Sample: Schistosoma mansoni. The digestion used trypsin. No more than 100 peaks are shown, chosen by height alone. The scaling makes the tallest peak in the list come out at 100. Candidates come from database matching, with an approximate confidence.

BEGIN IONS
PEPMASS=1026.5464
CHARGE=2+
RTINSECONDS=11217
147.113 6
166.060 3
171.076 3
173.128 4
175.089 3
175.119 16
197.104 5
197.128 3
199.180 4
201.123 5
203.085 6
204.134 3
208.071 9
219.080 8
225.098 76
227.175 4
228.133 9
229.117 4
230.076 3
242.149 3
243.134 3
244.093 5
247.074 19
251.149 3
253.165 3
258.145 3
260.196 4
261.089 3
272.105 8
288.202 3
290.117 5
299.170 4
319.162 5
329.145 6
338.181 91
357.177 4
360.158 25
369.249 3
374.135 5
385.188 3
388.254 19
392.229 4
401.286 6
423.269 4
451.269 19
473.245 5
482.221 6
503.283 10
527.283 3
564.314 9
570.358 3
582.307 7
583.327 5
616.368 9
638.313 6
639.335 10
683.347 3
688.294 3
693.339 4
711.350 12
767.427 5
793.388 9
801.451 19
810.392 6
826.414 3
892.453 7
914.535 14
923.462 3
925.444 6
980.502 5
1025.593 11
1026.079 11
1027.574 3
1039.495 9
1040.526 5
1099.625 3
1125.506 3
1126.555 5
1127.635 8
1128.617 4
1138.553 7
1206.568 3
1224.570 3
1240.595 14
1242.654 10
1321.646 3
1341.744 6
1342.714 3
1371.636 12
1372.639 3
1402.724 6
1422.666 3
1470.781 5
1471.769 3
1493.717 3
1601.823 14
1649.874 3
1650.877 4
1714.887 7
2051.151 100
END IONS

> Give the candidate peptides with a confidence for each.
SHLIMEVDNVLGQLDGALK
Confidence: almost certain, 99%
Other contenders: none

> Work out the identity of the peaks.
y1	147.113
a2	197.104
int(LI-CO)	199.180
int(EV-CO)	201.123
b2	225.098
int(LI)	227.175
int(EV)	229.117
int(DN)	230.076
int(QL)	242.149
int(DGA)	244.093
int(HL)	251.149
y2	260.196
int(ME)	261.089
int(LGQ)	299.170
int(VDN)	329.145
b3	338.181
int(QLD)	357.177
int(MEV)	360.158
y4	388.254
a4	423.269
b4	451.269
int(IMEV)	473.245
y5	503.283
y11++	564.314
b5	582.307
y6	616.368
b6-H2O	693.339
b6	711.350
y8	801.451
y9	914.535
b8	925.444
b9	1039.495
y11	1127.635
b10	1138.553
y12	1242.654
y13	1341.744
y14	1470.781
y15	1601.823
y16	1714.887

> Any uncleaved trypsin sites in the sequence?
Count: 0.